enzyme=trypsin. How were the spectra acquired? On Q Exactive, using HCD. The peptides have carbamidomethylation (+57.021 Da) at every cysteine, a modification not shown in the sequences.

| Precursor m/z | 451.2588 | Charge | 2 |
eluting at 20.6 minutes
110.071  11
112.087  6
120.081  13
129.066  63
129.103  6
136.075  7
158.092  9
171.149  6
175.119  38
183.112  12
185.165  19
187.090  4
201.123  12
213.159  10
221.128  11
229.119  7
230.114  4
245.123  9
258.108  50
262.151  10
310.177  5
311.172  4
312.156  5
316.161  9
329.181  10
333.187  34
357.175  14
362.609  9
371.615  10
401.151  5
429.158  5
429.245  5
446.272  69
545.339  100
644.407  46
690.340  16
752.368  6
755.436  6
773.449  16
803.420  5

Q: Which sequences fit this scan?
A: GAEVVLASR
Conf.: 99%

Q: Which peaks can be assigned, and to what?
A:
545.339	y5
446.272	y4
129.066	b2
258.108	b3
644.407	y6
175.119	y1
333.187	y3
185.165	int. VL-CO
773.449	y7
357.175	b4
201.123	int. EV-CO
262.151	y2
213.159	int. VL
329.181	a4
245.123	y2-NH3
158.092	y1-NH3
316.161	y3-NH3
229.119	int. EV
755.436	y7-H2O
112.087	imm. R-NH3
429.245	y4-NH3
230.114	a3

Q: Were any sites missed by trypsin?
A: None present.

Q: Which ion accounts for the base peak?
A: m/z 545.339 is labelled y5, which refers to the last 5 residues (VLASR), charge 1+.

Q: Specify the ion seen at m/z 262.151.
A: That peak, m/z 262.151, is y2: the last 2 residues (SR), charge 1+.